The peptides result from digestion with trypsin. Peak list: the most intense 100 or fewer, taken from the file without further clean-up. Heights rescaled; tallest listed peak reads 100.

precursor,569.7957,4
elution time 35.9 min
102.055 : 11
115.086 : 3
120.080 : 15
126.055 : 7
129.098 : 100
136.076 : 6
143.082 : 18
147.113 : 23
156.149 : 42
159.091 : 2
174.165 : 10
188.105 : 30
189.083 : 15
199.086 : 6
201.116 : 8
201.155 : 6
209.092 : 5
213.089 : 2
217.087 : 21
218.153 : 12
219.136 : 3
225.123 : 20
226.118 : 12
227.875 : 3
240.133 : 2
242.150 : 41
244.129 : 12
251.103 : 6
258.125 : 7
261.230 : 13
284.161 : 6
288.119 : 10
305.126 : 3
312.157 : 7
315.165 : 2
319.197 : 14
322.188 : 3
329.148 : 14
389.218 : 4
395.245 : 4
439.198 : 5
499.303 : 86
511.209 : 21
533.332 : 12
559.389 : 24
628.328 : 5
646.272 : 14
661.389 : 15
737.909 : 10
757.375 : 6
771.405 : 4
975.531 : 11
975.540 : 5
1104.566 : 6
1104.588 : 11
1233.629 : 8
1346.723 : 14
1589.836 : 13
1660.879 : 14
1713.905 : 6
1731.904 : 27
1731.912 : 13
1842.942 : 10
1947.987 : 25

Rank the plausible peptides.
NTLSEAADKIEEADKQTLTAK
How sure: firm

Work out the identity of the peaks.
102.055: immonium E, 147.113: y1, 188.105: a2, 218.153: y2, 288.119: int(SEA), 312.157: b3-NH3, 315.165: int(ADK), 319.197: y3, 322.188: y6-H2O^2, 395.245: y7^2, 533.332: y5, 661.389: y6, 737.909: y13^2, 975.540: y9, 1104.588: y10, 1233.629: y11, 1346.723: y12, 1589.836: y14, 1660.879: y15, 1713.905: y16-H2O, 1731.912: y16, 1842.942: y17-H2O, 1947.987: y18

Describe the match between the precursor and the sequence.
The calculated m/z comes out at 569.7959, for an error of -0.3 ppm.

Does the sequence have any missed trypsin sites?
2: after K9 and K15.

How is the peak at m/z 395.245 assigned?
m/z 395.245 is identified as y7^2, representing the last 7 residues (KQTLTAK), charge 2+.